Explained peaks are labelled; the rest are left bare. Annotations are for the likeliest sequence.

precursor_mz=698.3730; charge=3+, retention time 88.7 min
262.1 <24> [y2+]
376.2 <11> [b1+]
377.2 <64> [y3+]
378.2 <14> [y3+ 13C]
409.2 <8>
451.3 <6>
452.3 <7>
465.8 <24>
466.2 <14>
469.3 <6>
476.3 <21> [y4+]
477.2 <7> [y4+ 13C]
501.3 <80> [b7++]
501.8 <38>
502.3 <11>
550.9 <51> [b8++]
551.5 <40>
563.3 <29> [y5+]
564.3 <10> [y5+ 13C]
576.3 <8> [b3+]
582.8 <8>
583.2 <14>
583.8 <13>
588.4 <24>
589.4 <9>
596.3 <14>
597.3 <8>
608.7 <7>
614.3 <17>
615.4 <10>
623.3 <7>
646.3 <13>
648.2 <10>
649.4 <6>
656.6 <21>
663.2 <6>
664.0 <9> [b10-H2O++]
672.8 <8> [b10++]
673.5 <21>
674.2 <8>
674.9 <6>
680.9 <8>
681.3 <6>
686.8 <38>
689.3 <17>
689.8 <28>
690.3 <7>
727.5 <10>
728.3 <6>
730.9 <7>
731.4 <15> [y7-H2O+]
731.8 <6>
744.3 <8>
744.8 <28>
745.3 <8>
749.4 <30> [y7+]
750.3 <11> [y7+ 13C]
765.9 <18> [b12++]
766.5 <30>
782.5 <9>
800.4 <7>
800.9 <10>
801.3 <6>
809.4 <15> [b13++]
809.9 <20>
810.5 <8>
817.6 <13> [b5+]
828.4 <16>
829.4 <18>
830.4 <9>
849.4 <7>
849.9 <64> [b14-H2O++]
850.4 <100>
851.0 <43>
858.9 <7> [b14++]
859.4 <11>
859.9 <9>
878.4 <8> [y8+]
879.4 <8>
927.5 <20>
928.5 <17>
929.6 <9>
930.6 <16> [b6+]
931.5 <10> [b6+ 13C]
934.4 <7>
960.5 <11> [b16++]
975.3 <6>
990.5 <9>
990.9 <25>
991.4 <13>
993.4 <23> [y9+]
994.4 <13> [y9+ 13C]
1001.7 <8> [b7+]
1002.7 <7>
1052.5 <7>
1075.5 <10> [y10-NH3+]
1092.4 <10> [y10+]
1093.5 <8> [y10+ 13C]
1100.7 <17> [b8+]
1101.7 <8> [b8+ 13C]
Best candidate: (tmtpro)-ASLIQIAVDEGESVN(deam)SR (prob. 98%)
Mods: a TMTpro tag on the N-terminus and deamidation on N15
Formula: C82[13C]7H150N22[15N]2O33
Precursor mass error: -0.0 ppm
Matched intensity: 40%
Bonds covered: 13 of 16
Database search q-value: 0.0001
Organism: Streptomyces formicae

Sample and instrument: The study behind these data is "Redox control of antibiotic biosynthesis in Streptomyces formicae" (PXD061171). The sample derives from Streptomyces formicae. Sample details: material: whole-cell biomass; medium: SFM agar; time: 5 days growth. Peptides were produced with trypsin as the protease. Measured on Orbitrap Eclipse (CID). Low-resolution MS/MS; allow 0.5 m/z on fragment masses.